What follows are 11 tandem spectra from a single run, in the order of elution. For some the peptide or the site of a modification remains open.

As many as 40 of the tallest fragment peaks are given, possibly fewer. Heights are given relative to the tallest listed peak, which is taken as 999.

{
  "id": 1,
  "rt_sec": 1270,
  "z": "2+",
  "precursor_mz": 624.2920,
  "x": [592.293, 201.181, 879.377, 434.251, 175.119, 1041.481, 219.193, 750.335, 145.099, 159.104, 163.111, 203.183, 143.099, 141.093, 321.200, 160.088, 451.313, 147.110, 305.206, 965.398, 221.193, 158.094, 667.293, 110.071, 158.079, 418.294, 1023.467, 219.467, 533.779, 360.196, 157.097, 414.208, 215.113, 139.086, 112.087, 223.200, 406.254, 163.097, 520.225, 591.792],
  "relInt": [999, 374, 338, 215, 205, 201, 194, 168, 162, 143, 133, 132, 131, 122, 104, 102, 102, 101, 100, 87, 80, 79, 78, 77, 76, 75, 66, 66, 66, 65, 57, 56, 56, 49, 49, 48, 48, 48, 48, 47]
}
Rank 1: [iTRAQ8plex]-EM[Oxidation]FC[Carbamidomethyl]GAGR (fairly confident, 90%)
Mods: an iTRAQ 8-plex tag on the N-terminus, oxidation on M2 and carbamidomethylation on C4 | Chemical formula: C44[13C]7H82N15[15N]O16S2 | Backbone bonds with an ion: 5 of 7
Peak assignments:
175.119 y(1)
360.196 y(4)
520.225 y(5)
667.293 y(6)
434.251 b(1)
215.113 y(2)-NH3
406.254 a(1)
592.293 parent-CH4SO^2
112.087 R-NH3 immonium

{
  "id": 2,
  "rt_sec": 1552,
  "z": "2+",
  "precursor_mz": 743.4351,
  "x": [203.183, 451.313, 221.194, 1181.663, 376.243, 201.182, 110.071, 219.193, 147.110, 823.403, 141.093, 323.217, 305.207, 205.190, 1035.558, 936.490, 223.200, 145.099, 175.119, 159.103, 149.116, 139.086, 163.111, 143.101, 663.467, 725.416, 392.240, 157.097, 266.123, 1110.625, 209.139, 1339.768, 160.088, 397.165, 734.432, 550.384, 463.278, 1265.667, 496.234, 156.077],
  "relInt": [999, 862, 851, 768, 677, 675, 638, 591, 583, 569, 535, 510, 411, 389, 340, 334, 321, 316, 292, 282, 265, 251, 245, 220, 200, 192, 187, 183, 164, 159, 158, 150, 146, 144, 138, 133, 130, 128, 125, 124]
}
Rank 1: [iTRAQ8plex]-ASSSADLVK[iTRAQ8plex] (confident, 99%)
Mods: an iTRAQ 8-plex tag on the N-terminus and an iTRAQ 8-plex tag on K9 | Chemical formula: C50[13C]14H112N16[15N]2O21 | Backbone bonds with an ion: 5 of 8
Peak assignments:
451.313 y(1)
550.384 y(2)
663.467 y(3)
1110.625 y(8)
376.243 b(1)
463.278 b(2)
823.403 b(6)
936.490 b(7)
1035.558 b(8)
734.432 parent-H2O^2

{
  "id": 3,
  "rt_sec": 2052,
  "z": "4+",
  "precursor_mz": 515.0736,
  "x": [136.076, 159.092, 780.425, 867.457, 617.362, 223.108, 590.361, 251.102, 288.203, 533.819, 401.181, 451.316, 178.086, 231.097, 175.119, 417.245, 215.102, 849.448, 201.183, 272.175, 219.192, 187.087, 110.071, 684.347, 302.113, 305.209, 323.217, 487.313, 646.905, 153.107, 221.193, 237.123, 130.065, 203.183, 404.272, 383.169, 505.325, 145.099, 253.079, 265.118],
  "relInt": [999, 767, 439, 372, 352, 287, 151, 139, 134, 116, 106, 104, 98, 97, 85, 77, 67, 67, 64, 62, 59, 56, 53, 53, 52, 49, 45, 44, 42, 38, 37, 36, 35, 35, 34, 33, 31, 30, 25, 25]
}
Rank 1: [iTRAQ8plex]-K[iTRAQ8plex]AEELIVSQK[iTRAQ8plex] (fairly confident, 90%)
Mods: an iTRAQ 8-plex tag on the N-terminus, an iTRAQ 8-plex tag on K1 and an iTRAQ 8-plex tag on K10 | Chemical formula: C71[13C]21H161N22[15N]3O26 | Backbone bonds with an ion: 4 of 9
Peak assignments:
451.316 y(1)
533.819 b(4)^2
590.361 b(5)^2
646.905 b(6)^2
487.313 y(6)-H2O^2

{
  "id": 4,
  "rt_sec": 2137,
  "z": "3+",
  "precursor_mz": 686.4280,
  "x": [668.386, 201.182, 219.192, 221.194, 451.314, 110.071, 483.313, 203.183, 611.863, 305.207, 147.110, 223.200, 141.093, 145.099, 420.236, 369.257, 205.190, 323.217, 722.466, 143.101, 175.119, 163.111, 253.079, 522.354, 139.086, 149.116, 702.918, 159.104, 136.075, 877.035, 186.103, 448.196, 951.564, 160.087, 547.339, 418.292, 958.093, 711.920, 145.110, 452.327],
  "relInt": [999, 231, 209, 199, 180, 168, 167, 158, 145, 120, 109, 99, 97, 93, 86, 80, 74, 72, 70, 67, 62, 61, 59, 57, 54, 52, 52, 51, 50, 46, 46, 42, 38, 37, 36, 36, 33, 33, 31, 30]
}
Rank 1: [iTRAQ8plex]-K[iTRAQ8plex]IDQEISLAK[iTRAQ8plex] (confident, 99%)
Mods: an iTRAQ 8-plex tag on the N-terminus, an iTRAQ 8-plex tag on K1 and an iTRAQ 8-plex tag on K10 | Chemical formula: C71[13C]21H161N22[15N]3O26 | Backbone bonds with an ion: 8 of 9
Peak assignments:
451.314 y(1)
522.354 y(2)
722.466 y(4)
369.257 b(1)^2
483.313 b(3)^2
547.339 b(4)^2
611.863 b(5)^2
711.920 b(7)^2
702.918 b(7)-H2O^2

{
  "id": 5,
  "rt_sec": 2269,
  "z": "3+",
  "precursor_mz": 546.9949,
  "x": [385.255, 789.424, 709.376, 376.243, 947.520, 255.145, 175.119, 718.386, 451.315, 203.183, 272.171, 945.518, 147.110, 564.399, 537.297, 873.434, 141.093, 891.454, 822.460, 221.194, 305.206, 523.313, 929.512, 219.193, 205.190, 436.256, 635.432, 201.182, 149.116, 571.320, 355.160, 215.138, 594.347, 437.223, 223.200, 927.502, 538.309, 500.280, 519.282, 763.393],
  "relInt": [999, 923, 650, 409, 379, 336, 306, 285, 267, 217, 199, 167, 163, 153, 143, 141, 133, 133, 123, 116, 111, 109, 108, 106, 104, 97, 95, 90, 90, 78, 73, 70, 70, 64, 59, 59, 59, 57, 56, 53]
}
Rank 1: [iTRAQ8plex]-MTPEQLAIK[iTRAQ8plex] (fairly confident, 90%)
Mods: an iTRAQ 8-plex tag on the N-terminus and an iTRAQ 8-plex tag on K9 | Chemical formula: C59[13C]14H127N17[15N]2O20S | Backbone bonds with an ion: 7 of 8
Peak assignments:
451.315 y(1)
564.399 y(2)
635.432 y(3)
436.256 b(1)
537.297 b(2)
763.393 b(4)
891.454 b(5)
519.282 b(2)-H2O
873.434 b(5)-H2O

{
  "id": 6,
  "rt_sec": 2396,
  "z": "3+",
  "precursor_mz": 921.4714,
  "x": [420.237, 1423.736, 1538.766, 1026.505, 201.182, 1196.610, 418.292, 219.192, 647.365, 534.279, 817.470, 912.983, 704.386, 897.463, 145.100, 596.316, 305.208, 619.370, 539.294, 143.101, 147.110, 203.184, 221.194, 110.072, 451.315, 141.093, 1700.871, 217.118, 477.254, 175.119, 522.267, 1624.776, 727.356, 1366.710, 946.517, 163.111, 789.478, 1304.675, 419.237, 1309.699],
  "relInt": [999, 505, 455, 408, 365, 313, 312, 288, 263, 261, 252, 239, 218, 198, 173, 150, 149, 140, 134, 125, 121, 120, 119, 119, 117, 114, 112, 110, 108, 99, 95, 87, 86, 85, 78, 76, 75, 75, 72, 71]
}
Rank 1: [iTRAQ8plex]-LVGC[Carbamidomethyl]TDTDHDGVHDALGIMK[iTRAQ8plex] (tentative, 60%); [iTRAQ8plex]-DGGLPRTRDGGLLEPEMEASSNR at M+1 (doubtful, 10%); something unlisted (doubtful, 30%)
More than one peptide fits the precursor and some of the fragments.
Peak assignments (best match):
451.315 y(1)
418.292 b(1)
817.470 b(5)-H2O
110.072 H immonium

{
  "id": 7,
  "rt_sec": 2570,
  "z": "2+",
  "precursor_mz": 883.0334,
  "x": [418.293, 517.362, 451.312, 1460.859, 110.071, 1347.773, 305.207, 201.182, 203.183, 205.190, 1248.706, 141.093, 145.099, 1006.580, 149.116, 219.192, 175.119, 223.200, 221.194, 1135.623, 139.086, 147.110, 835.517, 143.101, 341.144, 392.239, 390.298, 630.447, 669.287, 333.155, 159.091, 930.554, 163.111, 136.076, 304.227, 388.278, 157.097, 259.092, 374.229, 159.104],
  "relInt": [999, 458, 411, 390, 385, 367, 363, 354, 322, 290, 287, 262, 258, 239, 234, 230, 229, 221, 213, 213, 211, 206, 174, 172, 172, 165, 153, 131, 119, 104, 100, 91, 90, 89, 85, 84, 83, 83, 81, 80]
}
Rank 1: [iTRAQ8plex]-LVIEGNPHLTVLR (confident, 99%)
Mods: an iTRAQ 8-plex tag on the N-terminus | Chemical formula: C73[13C]7H137N22[15N]O21 | Backbone bonds with an ion: 6 of 12
Peak assignments:
175.119 y(1)
835.517 y(7)
1006.580 y(9)
1135.623 y(10)
1248.706 y(11)
1347.773 y(12)
418.293 b(1)
517.362 b(2)
630.447 b(3)
930.554 b(6)
390.298 a(1)
110.071 H immonium

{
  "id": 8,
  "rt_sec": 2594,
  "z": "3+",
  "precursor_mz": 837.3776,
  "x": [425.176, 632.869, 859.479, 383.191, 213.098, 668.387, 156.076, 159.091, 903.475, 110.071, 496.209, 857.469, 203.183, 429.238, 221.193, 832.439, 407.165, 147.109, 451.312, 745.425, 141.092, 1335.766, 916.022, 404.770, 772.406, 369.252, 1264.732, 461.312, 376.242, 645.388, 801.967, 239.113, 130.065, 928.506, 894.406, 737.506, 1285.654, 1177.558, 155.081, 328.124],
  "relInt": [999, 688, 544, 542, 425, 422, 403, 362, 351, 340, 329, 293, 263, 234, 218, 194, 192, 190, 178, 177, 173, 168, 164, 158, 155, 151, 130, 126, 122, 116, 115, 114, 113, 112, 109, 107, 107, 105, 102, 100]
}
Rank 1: [iTRAQ8plex]-DNTSGDFC[Carbamidomethyl]ELC[Carbamidomethyl]APGFVM[Oxidation]NR (tentative, 60%); something unlisted (tentative, 40%)
Peak assignments:
894.406 b(6)
772.406 y(7)-CH4SO

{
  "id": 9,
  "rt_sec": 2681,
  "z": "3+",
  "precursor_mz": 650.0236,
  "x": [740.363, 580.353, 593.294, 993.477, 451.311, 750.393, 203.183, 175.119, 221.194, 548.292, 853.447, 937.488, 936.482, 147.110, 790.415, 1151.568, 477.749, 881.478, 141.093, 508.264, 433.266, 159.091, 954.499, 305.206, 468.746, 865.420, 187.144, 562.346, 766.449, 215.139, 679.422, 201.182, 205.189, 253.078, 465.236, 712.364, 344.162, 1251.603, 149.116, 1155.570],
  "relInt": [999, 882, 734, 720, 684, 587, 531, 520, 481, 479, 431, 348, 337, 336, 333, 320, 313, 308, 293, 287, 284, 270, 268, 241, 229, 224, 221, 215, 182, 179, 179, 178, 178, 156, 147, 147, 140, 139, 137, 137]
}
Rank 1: [iTRAQ8plex]-C[Carbamidomethyl]GAFITLDSVEK[iTRAQ8plex] (confident, 99%)
Mods: an iTRAQ 8-plex tag on the N-terminus, carbamidomethylation on C1 and an iTRAQ 8-plex tag on K12 | Chemical formula: C72[13C]14H142N20[15N]2O26S | Backbone bonds with an ion: 10 of 11
Peak assignments:
451.311 y(1)
580.353 y(2)
679.422 y(3)
766.449 y(4)
881.478 y(5)
465.236 b(1)
593.294 b(3)
740.363 b(4)
853.447 b(5)
954.499 b(6)
562.346 y(2)-H2O
936.482 b(6)-H2O
1251.603 b(9)-H2O
712.364 a(4)
937.488 b(6)-H2O M+1

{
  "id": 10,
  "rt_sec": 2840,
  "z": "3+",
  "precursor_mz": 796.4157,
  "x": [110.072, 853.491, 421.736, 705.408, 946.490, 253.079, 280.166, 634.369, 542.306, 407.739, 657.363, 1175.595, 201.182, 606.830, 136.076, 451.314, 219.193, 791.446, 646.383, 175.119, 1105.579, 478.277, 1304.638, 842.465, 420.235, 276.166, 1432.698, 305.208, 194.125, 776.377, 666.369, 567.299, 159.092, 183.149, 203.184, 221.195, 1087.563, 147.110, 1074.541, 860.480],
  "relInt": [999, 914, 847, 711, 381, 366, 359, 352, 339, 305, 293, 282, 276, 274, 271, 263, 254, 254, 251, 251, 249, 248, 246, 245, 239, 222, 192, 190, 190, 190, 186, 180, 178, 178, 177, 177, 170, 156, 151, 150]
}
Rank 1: [iTRAQ8plex]-SLEAHLQETQGLLEEETR (confident, 99%)
Mods: an iTRAQ 8-plex tag on the N-terminus | Chemical formula: C94[13C]7H167N28[15N]O37 | Backbone bonds with an ion: 11 of 17
Peak assignments:
175.119 y(1)
276.166 y(2)
776.377 y(6)
946.490 y(8)
1074.541 y(9)
1175.595 y(10)
1304.638 y(11)
1432.698 y(12)
634.369 b(3)
705.408 b(4)
842.465 b(5)
421.736 b(5)^2
478.277 b(6)^2
542.306 b(7)^2
606.830 b(8)^2
657.363 b(9)^2
110.072 H immonium

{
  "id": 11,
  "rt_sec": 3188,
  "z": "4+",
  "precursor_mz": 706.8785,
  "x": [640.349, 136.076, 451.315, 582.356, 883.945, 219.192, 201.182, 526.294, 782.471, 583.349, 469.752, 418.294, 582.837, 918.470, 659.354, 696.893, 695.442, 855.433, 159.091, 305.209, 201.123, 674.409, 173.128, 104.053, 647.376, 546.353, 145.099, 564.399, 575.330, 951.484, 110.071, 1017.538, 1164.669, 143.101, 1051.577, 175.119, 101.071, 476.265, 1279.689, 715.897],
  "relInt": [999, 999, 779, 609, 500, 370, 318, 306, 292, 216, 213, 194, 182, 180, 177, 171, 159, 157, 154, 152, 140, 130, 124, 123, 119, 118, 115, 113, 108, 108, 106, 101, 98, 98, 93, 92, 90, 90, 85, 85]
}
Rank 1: [iTRAQ8plex]-RADYQLIDISDDGYLSLMK[iTRAQ8plex] (confident, 99%)
Mods: an iTRAQ 8-plex tag on the N-terminus and an iTRAQ 8-plex tag on K19 | Chemical formula: C111[13C]14H202N30[15N]2O39S | Backbone bonds with an ion: 12 of 18
Peak assignments:
451.315 y(1)
582.356 y(2)
695.442 y(3)
782.471 y(4)
647.376 b(3)
469.752 b(5)^2
1051.577 b(6)
526.294 b(6)^2
1164.669 b(7)
582.837 b(7)^2
1279.689 b(8)
640.349 b(8)^2
696.893 b(9)^2
855.433 b(12)^2
883.945 b(13)^2
173.128 int(IS-CO)
201.123 int(IS)
101.071 Q immonium
104.053 M immonium
136.076 Y immonium

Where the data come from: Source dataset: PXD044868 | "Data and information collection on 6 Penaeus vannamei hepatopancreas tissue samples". The sample originates from Penaeus vannamei. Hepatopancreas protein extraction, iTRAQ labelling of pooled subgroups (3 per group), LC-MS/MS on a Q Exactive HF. Experimental condition: material: hepatopancreas; treatment: white spot syndrome virus infection; time: 12 h post infection. The peptides result from digestion with trypsin. Mass spectrometer: Q Exactive HF.